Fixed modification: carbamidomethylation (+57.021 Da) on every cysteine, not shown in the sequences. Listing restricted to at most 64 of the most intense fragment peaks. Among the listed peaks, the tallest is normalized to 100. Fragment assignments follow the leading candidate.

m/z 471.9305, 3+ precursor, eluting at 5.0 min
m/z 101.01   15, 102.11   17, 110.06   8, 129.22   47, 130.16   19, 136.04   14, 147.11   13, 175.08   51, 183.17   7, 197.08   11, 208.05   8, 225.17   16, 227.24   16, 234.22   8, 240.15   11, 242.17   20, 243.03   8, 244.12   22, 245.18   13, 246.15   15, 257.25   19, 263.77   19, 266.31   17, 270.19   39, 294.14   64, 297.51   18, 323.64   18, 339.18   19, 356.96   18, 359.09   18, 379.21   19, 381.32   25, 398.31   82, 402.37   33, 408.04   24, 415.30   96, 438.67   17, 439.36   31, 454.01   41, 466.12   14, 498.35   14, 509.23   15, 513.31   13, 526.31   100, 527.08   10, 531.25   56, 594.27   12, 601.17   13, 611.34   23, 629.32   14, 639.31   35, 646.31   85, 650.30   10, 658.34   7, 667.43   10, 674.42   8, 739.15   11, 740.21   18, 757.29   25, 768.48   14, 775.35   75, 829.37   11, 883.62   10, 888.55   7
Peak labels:
175.08 y1
402.37 y3
531.25 y4
266.31 y4^2
646.31 y5
323.64 y5^2
775.35 y6
888.55 y7
270.19 b2
398.31 b3
526.31 b4
263.77 b4^2
639.31 b5
768.48 b6
513.31 y4-H2O
129.22 a1
242.17 a2
509.23 b4-NH3 or y8^2
611.34 b10-H2O^2 or a5
629.32 y10^2 or y5-NH3
466.12 precursor-H2O^3
Potential peptides:
* RIQQLEDEVKR [almost certain]
Modified residues: none; Molecular formula: C59H104N20O20; Calculated mass: 1412.7736 Da; Mass error: -2.8 ppm; Share of listed intensity explained: 50%; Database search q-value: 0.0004; Order taken from the database: R1-I2, V9-K10

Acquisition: Spectral libraries for DIA and PRM assays of viral proteins were also generated. The enzyme used for digestion was trypsin. Spectrometer: Orbitrap Fusion Lumos. Low-resolution MS/MS; allow 0.5 m/z on fragment masses.